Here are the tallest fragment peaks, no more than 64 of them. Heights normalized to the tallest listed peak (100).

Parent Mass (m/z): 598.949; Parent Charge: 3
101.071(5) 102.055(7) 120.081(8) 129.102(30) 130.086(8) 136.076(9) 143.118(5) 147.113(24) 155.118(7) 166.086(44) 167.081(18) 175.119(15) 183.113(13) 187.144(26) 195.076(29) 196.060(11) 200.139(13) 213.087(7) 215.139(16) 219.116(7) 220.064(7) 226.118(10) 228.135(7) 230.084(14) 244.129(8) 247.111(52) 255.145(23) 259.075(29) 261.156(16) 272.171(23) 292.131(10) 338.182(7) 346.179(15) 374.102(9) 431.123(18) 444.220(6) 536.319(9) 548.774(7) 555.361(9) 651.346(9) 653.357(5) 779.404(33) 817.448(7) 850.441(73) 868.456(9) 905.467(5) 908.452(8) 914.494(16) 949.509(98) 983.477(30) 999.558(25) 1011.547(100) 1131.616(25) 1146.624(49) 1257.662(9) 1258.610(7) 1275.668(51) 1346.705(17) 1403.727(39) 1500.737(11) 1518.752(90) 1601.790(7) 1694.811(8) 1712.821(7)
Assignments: 147.113 [y1 +K], 261.156 [y2 +N], 999.558 [y9], 1146.624 [y10 +F], 1275.668 [y11 +E], 1346.705 [y12 +A], 1403.727 [y13 +G], 1518.752 [y14 +D], 129.102 [y1-H2O], 130.086 [y1-NH3], 244.129 [y2-NH3], 1257.662 [y11-H2O], 1500.737 [y14-H2O], 1601.790 [y15-CH4SO], 213.087 [b2-CH4SO], 259.075 [b2-H2O], 374.102 [b3-H2O], 431.123 [b4-H2O], 102.055 [a1], 120.081 [Imm-F]
Candidate: EM[Oxidation]DGAEFGDRPITVNK
ID confidence: high, 99%
Other contenders: nothing close
Modifications: oxidation on M2
Molecular formula: C75H119N21O28S
Theoretical neutral mass: 1793.8254 Da
Bond coverage: 8 of 15
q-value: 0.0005
From protein: Glycine-rich RNA-binding protein GRP1A-like isoform X1 (LOC104227768, A0A1U7WIA6)
Stretches of unproven order: E1-M2, G8-V14

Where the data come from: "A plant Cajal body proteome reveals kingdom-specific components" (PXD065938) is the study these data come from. Biological source: Nicotiana benthamiana. The sample: material: leaf nuclear fractions and isolated Cajal bodies; extract: fluorescence-activated sorted nuclei and particles, crosslink reversed; method: label-free, Orbitrap Exploris 480, top20 HCD; pooled peak list. enzyme=trypsin. Fragment m/z values are singly charged equivalents where a charge could be assigned, and as recorded otherwise.